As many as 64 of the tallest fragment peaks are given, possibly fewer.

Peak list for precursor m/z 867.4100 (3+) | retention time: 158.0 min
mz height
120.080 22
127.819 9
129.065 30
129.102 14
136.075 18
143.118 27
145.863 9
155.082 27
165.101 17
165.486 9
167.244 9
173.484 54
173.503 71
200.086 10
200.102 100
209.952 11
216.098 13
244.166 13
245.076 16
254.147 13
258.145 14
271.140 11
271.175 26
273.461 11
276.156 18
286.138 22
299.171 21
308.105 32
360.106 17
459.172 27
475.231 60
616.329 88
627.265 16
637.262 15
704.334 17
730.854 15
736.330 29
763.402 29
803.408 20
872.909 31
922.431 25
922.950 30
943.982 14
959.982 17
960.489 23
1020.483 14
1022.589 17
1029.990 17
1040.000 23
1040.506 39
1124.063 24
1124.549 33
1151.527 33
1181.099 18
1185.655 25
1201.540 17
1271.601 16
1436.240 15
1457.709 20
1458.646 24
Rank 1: GAAVDEDVVTSVADEMTFFPKDEK (fairly high)
Formula: C113H174N26O42S
Intensity explained: 41%
Source protein: Torsin-1B (Tor1b, Q9ER41)
Precursor neutral mass: 2599.208 Da
Peak identities: 276.156 = y2+ | 616.329 = y5+ | 763.402 = y6+ | 1271.601 = y10+ | 872.909 = y15++ | 922.431 = y16++ | 1151.527 = y20++ | 129.065 = b2+ | 200.102 = b3+ | 299.171 = b4+ | 1458.646 = b15+ | 129.102 = y1-H2O+ | 258.145 = y2-H2O+ | 1124.549 = y9-H2O+ | 1020.483 = y18-H2O++ | 271.175 = a4+ | 286.138 = int(AVD) | 360.106 = int(DED) | 459.172 = int(VDED) | 120.080 = immonium F

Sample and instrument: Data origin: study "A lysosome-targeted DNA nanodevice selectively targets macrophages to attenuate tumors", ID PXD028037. The sample derives from Mus musculus. Digest: trypsin. Mass spectrometer: Orbitrap Fusion Lumos. Fragmentation method: HCD.